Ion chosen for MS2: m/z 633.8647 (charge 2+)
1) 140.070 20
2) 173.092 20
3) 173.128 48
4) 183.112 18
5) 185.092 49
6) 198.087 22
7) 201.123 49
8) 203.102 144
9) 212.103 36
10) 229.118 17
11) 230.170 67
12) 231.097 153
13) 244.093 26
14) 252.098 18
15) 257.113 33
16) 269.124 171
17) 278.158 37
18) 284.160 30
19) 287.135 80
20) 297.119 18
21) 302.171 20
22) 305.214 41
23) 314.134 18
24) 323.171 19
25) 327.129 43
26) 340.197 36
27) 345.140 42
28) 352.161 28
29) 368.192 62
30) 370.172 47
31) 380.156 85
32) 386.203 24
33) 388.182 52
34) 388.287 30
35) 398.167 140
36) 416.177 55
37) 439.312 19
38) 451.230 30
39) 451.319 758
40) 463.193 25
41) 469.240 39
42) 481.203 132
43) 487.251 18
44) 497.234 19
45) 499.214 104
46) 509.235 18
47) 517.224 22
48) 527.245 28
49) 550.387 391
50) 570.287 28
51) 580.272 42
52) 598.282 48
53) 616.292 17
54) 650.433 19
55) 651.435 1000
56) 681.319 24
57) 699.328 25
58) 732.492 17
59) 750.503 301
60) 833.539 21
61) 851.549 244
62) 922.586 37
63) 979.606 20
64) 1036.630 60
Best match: TEGGATVTVK(tmtpro)
ID confidence: 99%
Competing matches: none
PTMs: a TMTpro tag on K10 | Precursor mass error: -0.3 ppm | Intensity explained: 76% | Backbone bonds with an ion: 8 of 9 | Protein's organism: Mus musculus | Order taken from the database: T1-E2
Identified fragments: y1 at 451.319 | y2 at 550.387 | y3 at 651.435 | y4 at 750.503 | y5 at 851.549 | y6 at 922.586 | y7 at 979.606 | y8 at 1036.630 | b2 at 231.097 | b4 at 345.140 | b5 at 416.177 | b6 at 517.224 | b7 at 616.292 | y4-H2O at 732.492 | y5-H2O at 833.539 | b4-H2O at 327.129 | b5-H2O at 398.167 | b6-H2O at 499.214 | b7-H2O at 598.282 | b8-H2O at 699.328 | a2 at 203.102 | a5 at 388.182 | int. AT at 173.092 | int. TV-CO at 173.128 | int. TV-H2O at 183.112 | int. TV at 201.123 | int. EGG at 244.093 | int. TVT-H2O at 284.160 | int. GGAT at 287.135 | int. TVT at 302.171 | intact tag at 305.214

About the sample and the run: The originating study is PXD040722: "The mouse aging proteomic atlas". The sample derives from Mus musculus. Experimental condition: strain: C57BL/6J; genotype: wild type; mixed in run: ages 6, 15, 24 and 30 months. Proteins were cut into peptides with trypsin. Source instrument: Orbitrap Fusion Lumos.